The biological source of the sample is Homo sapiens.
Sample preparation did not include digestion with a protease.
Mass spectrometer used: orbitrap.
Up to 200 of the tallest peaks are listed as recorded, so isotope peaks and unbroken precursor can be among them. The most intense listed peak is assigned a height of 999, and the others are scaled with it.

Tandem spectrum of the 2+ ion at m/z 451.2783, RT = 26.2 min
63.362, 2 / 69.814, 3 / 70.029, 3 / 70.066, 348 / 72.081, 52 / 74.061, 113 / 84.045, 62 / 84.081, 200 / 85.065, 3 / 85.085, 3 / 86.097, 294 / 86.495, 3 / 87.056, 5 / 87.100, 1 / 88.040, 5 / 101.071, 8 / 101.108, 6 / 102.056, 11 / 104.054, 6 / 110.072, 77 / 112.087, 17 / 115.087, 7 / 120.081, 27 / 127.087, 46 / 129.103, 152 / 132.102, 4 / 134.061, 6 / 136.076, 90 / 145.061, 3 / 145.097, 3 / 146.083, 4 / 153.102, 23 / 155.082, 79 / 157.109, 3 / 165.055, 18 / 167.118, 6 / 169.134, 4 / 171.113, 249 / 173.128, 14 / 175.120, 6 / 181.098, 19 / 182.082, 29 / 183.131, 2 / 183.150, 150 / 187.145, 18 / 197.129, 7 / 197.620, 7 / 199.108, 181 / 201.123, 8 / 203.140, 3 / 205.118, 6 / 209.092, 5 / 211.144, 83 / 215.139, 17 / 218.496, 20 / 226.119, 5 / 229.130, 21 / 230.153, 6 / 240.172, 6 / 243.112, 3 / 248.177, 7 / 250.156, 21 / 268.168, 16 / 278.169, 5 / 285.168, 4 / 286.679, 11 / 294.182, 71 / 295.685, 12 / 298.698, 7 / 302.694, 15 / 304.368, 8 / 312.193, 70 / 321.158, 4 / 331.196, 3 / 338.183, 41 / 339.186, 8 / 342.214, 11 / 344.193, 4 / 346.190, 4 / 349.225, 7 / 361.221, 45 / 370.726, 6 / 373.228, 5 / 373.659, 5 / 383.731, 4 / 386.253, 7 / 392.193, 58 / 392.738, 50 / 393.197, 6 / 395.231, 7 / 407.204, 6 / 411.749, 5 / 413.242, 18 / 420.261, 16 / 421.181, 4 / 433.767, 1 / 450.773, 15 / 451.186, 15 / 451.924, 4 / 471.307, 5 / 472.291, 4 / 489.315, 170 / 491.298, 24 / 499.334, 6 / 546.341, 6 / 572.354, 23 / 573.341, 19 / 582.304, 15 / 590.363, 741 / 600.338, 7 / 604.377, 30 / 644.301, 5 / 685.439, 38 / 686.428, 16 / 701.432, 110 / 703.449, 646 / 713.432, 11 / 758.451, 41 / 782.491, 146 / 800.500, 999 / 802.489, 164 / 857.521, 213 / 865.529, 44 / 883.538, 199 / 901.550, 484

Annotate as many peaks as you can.
205.118 y2+ +SV
361.221 y3+ +R
489.315 y4+ +K
590.363 y5+ +T
295.685 y5++
703.449 y6+ +L
800.500 y7+ +P
199.108 b2+ +TP
312.193 b3+ +L
413.242 b4+ +T
349.225 b6++ +KR
392.738 b7++ +S
344.193 y3-NH3+
471.307 y4-H2O+
472.291 y4-NH3+
572.354 y5-H2O+
573.341 y5-NH3+
286.679 y5-H2O++
685.439 y6-H2O+
686.428 y6-NH3+
782.491 y7-H2O+
181.098 b2-H2O+
294.182 b3-H2O+
395.231 b4-H2O+
383.731 b7-H2O++
74.061 a1+
171.113 a2+
901.550 p+
183.150 internal PL-CO
187.145 internal LT-CO
197.129 internal LT-H2O
211.144 internal PL
215.139 internal LT
230.153 internal TK
386.253 internal TKR
499.334 internal LTKR
70.066 imm. P
72.081 imm. V
84.081 imm. K-NH3
86.097 imm. L/I
101.108 imm. K
112.087 imm. R-NH3
85.085 imm. K-NH3 13C
87.100 imm. L/I 13C

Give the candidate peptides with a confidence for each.
1) TPLTKRSV | very high

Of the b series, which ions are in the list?
b2, b3, b4, b6 and b7.

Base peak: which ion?
The ion y7+ accounts for m/z 800.500: the last 7 residues (PLTKRSV), charge 1+.

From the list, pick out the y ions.
y2, y3, y4, y5, y6 and y7.

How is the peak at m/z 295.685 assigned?
mz=295.685; ion=y5++; description=the last 5 residues (TKRSV), charge 2+